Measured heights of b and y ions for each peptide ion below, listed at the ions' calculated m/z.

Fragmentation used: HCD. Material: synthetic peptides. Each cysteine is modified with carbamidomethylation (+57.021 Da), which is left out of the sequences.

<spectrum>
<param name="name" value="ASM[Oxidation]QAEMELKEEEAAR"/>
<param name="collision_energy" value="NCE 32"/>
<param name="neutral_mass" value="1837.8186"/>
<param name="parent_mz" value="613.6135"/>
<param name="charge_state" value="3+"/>
<mass>159.076 175.119 246.156 306.112 317.193 416.712 434.170 446.236 473.254 505.208 537.775 575.278 603.295 667.816 703.335 704.321 767.364 832.416 840.882 884.398 945.500 1074.543 1205.583 1334.626 1405.663</mass>
<intensity>150 150 20 100 190 220 80 190 290 30 180 340 380 410 970 1000 490 460 180 30 310 160 120 100 30</intensity>
<ann>"b2" "y1" "y2" "b3" "y3" "y7 2+" "b4" "y4" "y8 2+" "b5" "y9 2+" "y5" "y10 2+" "y11 2+" "y12 2+" "y6" "y13 2+" "y7" "y14 2+" "y15 2+" "y8" "y9" "y10" "y11" "y12"</ann>
</spectrum>

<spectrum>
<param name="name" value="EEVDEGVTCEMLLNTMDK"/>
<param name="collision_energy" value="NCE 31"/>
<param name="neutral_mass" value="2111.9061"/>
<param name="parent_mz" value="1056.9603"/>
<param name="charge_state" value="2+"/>
<mass>147.113 259.092 262.140 358.161 393.180 473.188 494.228 602.230 608.271 659.252 721.355 758.320 834.439 965.479 1094.522 1148.441 1254.553 1279.482 1355.600 1454.669 1511.690 1640.733 1755.760</mass>
<intensity>90 850 260 150 190 90 330 50 710 190 620 80 320 290 260 50 360 30 1000 130 400 80 150</intensity>
<ann>"y1" "b2" "y2" "b3" "y3" "b4" "y4" "b5" "y5" "b6" "y6" "b7" "y7" "y8" "y9" "b10" "y10" "b11" "y11" "y12" "y13" "y14" "y15"</ann>
</spectrum>

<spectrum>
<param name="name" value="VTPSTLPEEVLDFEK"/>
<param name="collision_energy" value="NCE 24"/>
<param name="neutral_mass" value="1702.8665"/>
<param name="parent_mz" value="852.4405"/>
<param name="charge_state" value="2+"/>
<mass>201.123 423.224 538.251 553.274 599.340 651.335 752.383 802.906 1105.541 1218.625 1319.673 1406.705 1503.758</mass>
<intensity>50 20 10 20 60 30 1000 50 310 40 30 20 50</intensity>
<ann>"b2" "y3" "y4" "y9 2+" "b6" "y5" "y13 2+" "y14 2+" "y9" "y10" "y11" "y12" "y13"</ann>
</spectrum>

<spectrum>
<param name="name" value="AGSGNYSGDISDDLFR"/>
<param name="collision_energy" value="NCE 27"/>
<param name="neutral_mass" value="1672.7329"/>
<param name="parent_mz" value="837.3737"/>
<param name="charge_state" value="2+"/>
<mass>129.066 175.119 216.098 273.119 322.187 387.162 435.271 550.226 550.298 637.258 644.296 665.325 694.279 701.318 729.828 752.357 773.344 801.855 809.306 865.441 922.390 980.468 1037.490 1124.522 1239.476 1287.585 1401.628 1458.650</mass>
<intensity>20 90 30 30 90 120 130 160 100 60 30 90 10 20 20 470 40 30 70 250 40 120 550 1000 10 270 40 30</intensity>
<ann>"b2" "y1" "b3" "b4" "y2" "b5" "y3" "b6" "y4" "b7" "y11 2+" "y5" "b8" "y12 2+" "y13 2+" "y6" "y14 2+" "y15 2+" "b9" "y7" "b10" "y8" "y9" "y10" "b13" "y11" "y12" "y13"</ann>
</spectrum>